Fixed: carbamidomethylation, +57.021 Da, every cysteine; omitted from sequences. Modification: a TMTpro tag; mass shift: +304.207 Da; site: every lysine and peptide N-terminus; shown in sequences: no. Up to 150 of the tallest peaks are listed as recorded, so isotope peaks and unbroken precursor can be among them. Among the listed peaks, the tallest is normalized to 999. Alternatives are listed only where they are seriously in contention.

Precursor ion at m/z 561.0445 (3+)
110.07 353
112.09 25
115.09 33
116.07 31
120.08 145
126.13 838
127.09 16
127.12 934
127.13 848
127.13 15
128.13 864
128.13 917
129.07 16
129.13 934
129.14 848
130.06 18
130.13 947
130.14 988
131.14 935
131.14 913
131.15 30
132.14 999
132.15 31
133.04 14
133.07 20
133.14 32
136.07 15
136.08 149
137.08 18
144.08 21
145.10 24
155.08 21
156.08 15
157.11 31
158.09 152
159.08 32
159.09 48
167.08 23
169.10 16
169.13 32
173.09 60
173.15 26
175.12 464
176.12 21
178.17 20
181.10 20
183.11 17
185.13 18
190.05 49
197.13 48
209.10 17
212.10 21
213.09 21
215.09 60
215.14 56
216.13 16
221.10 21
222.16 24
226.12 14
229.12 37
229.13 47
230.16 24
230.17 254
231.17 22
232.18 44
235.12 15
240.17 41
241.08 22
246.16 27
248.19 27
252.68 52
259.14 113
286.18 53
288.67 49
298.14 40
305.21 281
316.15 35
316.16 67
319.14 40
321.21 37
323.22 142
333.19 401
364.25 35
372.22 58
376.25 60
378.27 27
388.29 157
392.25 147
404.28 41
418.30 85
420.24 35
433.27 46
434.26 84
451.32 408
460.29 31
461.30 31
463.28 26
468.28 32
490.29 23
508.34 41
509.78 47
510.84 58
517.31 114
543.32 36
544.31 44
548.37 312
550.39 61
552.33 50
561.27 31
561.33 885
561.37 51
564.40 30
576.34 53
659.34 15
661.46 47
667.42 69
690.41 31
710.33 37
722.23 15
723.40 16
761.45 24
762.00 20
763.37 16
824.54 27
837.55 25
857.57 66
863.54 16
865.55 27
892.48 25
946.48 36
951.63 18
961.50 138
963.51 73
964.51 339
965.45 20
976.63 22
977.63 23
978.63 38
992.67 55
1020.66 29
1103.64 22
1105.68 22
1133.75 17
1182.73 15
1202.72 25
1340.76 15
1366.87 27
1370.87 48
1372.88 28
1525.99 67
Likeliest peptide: SKPVLPK, probability 95%
Monoisotopic mass: 1680.1120 Da
Matched intensity: 63%
Cleavages seen: 6 of 6
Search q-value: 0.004
Protein: Unconventional myosin-IXa (Myo9a, Q8C170)
Species: Mus musculus
Fragment matches: 126.13 is reporter ion | 127.12 is reporter ion | 127.13 is reporter ion | 127.13 is reporter ion | 128.13 is reporter ion | 128.13 is reporter ion | 129.13 is reporter ion | 129.14 is reporter ion | 130.13 is reporter ion | 130.14 is reporter ion | 131.14 is reporter ion | 131.14 is reporter ion | 131.15 is reporter ion | 132.14 is reporter ion | 132.15 is reporter ion | 133.14 is reporter ion | 305.21 is cleaved tag | 364.25 is a1 | 392.25 is b1 | 451.32 is y1 | 461.30 is b3++ | 510.84 is b4++ | 548.37 is y2 | 661.46 is y3 | 824.54 is b2 | 857.57 is y5 | 992.67 is a4 | 1020.66 is b4 | 1133.75 is b5

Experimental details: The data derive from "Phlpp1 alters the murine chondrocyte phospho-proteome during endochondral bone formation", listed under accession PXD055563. Species sampled: Mus musculus. Sample conditions: material: chondrocytes; extract: total protein (unenriched); fraction: 10. Enzyme: trypsin. Mass spectrometer: Orbitrap Fusion Lumos.